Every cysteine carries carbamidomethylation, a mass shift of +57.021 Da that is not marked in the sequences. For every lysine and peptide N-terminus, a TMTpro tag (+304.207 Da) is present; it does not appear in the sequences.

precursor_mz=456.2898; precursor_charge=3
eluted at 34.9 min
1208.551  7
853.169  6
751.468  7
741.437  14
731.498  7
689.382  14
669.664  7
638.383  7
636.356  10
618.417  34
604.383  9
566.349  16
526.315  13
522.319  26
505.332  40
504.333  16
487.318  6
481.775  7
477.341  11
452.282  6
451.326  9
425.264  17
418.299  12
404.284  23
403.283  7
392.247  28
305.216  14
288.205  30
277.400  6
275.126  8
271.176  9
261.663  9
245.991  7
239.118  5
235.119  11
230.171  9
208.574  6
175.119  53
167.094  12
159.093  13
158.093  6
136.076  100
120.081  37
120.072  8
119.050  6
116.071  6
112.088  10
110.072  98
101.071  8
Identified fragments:
* 110.072 = immonium H
* 175.119 = y1
* 505.332 = b2
* 618.417 = b3
* 288.205 = y2
* 392.247 = b1
* 522.319 = y4
* 425.264 = y3
* 305.216 = intact tag
* 235.119 = int(PH)
* 477.341 = a2
* 636.356 = y5
* 112.088 = immonium R-NH3
* 261.663 = y4(2+)
* 271.176 = y2-NH3
* 731.498 = b4
* 487.318 = b2-H2O
* 158.093 = y1-NH3
ID: SLLLNPHLR
ID confidence: 0.99
Modifications: only the fixed ones
Error: +4.3 ppm
Explained intensity: 51%
Bond coverage: 8 of 8
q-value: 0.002
Neutral mass: 1365.848 Da

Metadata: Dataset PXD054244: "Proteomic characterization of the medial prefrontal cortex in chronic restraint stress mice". The analysed material came from Mus musculus. Recorded for this sample: material: medial prefrontal cortex. Digestion of the proteins employed trypsin. Spectrometer: Orbitrap Fusion Lumos.